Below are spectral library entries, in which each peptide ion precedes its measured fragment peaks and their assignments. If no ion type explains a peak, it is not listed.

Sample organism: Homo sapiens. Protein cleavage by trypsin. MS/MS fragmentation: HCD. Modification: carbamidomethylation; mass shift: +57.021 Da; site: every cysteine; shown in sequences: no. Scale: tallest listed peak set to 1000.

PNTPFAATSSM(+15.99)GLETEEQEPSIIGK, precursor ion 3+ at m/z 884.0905
129.103/198 y1-H2O | 130.086/63 y1-NH3 | 143.118/51 int GL-CO | 147.113/157 y1 |
167.082/98 int PS-H2O | 171.113/57 int GL | 185.092/87 int PS | 186.124/146 y2-H2O |
187.108/55 y2-NH3 | 203.102/65 int ET-CO | 204.134/1000 y2 | 212.103/264 b2 |
213.087/76 int ET-H2O | 231.098/131 int ET | 240.098/91 int EQ-H2O | 241.082/75 int EE-H2O |
258.109/110 int EQ | 259.092/46 int EE | 280.165/109 int PSI-H2O | 295.140/66 b3-H2O |
298.176/165 int PSI | 313.151/444 b3 | 316.166/82 int PFA | 317.218/601 y3 |
360.140/48 int ETE | 387.202/88 int PFAA | 411.260/81 int PSII | 430.303/76 y4 |
488.250/56 int PFAAT | 517.335/47 y5 | 539.262/76 b5-H2O | 557.274/167 b5 |
610.299/193 b6-H2O | 614.388/932 y6 | 628.310/160 b6 | 681.336/229 b7-H2O |
699.347/293 b7 | 725.420/112 y7-H2O | 743.430/263 y7 | 782.383/167 b8-H2O |
800.394/154 b8 | 854.463/141 y8-NH3 | 869.417/62 b9-H2O | 871.489/170 y8 |
982.525/58 y9-H2O | 1000.532/313 y9 | 1121.495/45 b11 | 1129.573/183 y10 |
1160.501/68 b12-H2O | 1178.517/134 b12 | 1230.623/250 y11 | 1291.596/47 b13 |
1341.656/85 y12-H2O | 1359.667/190 y12 | 1420.649/48 b14
Match probability: 99%

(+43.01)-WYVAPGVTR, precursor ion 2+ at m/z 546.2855
136.076/513 immonium Y | 141.102/50 int AP-CO | 155.082/73 int PG | 159.092/588 immonium W |
169.097/50 int AP | 173.129/50 int VT-CO | 175.119/277 y1 | 201.124/69 int VT |
202.097/326 a1 | 230.093/1000 b1 | 235.146/82 int YV-CO | 254.151/82 int PGV |
258.146/71 int GVT | 259.142/66 y2-NH3 | 263.140/65 int YV | 265.158/117 y5²⁺ |
276.165/54 y2 | 325.188/48 int VAPG | 365.164/56 a2 | 393.156/465 b2 |
432.256/80 y4 | 492.229/66 b3 | 512.283/196 y5-NH3 | 529.309/992 y5 |
582.338/61 y6-H2O | 583.326/71 y6-NH3 | 600.347/900 y6 | 699.415/922 y7 |
862.477/725 y8
Match probability: 99%

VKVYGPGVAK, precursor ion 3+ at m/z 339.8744
127.087/73 int GP-CO | 129.102/1000 y1-H2O | 130.086/217 y1-NH3 | 136.076/363 immonium Y |
147.113/315 y1 | 155.082/166 int GP | 157.097/81 int GV | 200.140/90 y2-H2O |
201.124/62 y2-NH3 | 210.161/57 b2-H2O | 212.103/36 int GPG | 218.150/469 y2 |
228.171/87 b2 | 235.144/78 int VY-CO | 254.150/111 int PGV | 263.139/38 int VY |
309.229/51 b3-H2O | 311.172/49 int GPGV | 317.219/56 y3 | 320.161/35 int VYG |
325.187/49 int PGVA | 327.240/30 b3 | 374.240/444 y4 | 448.255/106 int KVYG |
471.294/156 y5 | 528.314/135 y6 | 547.326/77 b5 | 691.378/133 y7
Match probability: 99%